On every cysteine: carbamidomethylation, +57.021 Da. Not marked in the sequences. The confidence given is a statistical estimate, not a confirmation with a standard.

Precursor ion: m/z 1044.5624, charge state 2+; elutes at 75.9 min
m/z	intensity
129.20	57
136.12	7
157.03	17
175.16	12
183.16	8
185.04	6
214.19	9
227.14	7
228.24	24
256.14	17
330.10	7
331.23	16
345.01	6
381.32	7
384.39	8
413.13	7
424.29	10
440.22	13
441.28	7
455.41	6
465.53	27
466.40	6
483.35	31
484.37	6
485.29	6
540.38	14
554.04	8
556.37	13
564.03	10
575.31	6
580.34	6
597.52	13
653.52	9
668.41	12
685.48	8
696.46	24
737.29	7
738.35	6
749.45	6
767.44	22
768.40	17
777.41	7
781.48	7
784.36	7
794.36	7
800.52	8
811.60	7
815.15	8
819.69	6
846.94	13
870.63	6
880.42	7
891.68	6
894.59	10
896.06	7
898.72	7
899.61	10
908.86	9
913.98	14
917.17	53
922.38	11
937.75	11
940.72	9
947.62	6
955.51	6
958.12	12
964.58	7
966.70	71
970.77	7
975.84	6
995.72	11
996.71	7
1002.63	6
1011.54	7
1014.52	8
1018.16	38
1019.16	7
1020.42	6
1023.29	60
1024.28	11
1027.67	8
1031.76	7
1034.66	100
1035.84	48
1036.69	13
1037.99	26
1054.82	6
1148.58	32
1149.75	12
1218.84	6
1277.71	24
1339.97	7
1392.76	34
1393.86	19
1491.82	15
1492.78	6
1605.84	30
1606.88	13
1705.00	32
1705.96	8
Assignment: (+43.01)-IVKVNVDENPGIASTYGIR - probable, 90%
Formula: C91H150N26O30
Theoretical neutral mass: 2087.1011 Da
Error: +4.4 ppm
Share of listed intensity explained: 51%
Cleavages seen: 12 of 18
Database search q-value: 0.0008
Order not shown by the fragments: P10-G11, A13-I18
Interpreted peaks: y1 175.16, y7 767.44, y8 880.42, y10 1034.66, y11 1148.58, y12 1277.71, y13 1392.76, y14 1491.82, y15 1605.84, y16 1705.00, y17++ 917.17, y18++ 966.70, b1 157.03, b2 256.14, b3 384.39, b4 483.35, b5 597.52, b7 811.60, b8 940.72, y7-H2O 749.45, b5-NH3 580.34, a1 129.20, a2 228.24, a4 455.41, a6 668.41, y6 or b6 696.46, Y immonium 136.12, b4 13C 484.37, y11 13C 1149.75, y13 13C 1393.86, y14 13C 1492.78, y15 13C 1606.88, y16 13C 1705.96

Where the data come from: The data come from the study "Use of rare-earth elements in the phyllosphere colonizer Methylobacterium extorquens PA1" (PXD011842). The sample derives from Methylorubrum extorquens PA1. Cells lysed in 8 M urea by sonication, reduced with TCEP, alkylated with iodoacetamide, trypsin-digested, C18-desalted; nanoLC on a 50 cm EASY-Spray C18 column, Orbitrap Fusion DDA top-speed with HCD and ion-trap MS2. Recorded for this sample: strain: PA1; material: bacterial cells. Digestion of the proteins employed trypsin. These are HCD spectra acquired on Orbitrap Fusion. Fragment m/z values are accurate only to about 0.5.